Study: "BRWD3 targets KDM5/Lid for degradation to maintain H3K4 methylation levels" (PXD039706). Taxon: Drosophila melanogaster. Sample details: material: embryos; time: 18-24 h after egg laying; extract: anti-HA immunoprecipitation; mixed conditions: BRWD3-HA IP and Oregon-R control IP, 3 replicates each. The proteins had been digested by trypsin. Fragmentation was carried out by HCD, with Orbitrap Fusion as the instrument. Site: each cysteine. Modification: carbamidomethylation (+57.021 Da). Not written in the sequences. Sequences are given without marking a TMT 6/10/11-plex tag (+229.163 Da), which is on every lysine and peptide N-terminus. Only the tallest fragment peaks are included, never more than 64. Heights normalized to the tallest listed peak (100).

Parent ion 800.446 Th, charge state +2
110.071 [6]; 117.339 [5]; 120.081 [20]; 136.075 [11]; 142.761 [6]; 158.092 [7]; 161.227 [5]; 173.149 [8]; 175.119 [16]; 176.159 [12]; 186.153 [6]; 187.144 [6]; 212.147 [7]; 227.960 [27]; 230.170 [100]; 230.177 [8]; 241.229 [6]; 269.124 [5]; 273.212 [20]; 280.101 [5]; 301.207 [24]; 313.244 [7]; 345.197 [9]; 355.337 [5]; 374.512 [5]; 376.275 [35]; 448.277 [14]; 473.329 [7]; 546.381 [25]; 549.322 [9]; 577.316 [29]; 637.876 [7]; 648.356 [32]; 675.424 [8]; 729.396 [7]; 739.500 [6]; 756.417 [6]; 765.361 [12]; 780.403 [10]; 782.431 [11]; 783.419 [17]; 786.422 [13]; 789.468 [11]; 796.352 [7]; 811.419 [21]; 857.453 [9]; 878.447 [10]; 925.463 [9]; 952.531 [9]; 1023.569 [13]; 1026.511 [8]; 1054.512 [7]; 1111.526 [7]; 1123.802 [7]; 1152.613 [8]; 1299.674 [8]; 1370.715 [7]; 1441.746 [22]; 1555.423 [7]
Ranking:
#1 AFEAYNEGLK | 99%
PTMs: only the fixed ones
Molecular formula: C68[13C]8H116N14[15N]2O21
Matched intensity: 59%
Bonds covered: 9 of 9
Residues the ladder does not order: none
Ions assigned:
- 120.081: F immonium
- 136.075: Y immonium
- 230.170: whole tag
- 273.212: a(1)
- 301.207: b(1)
- 376.275: y(1)
- 448.277: b(2)
- 546.381: y(3)
- 549.322: a(3)
- 577.316: b(3)
- 648.356: b(4)
- 675.424: y(4)
- 783.419: a(5)
- 789.468: y(5)
- 811.419: b(5)
- 925.463: b(6)
- 952.531: y(6)
- 1023.569: y(7)
- 1026.511: a(7)
- 1054.512: b(7)
- 1111.526: b(8)
- 1152.613: y(8)
- 1299.674: y(9)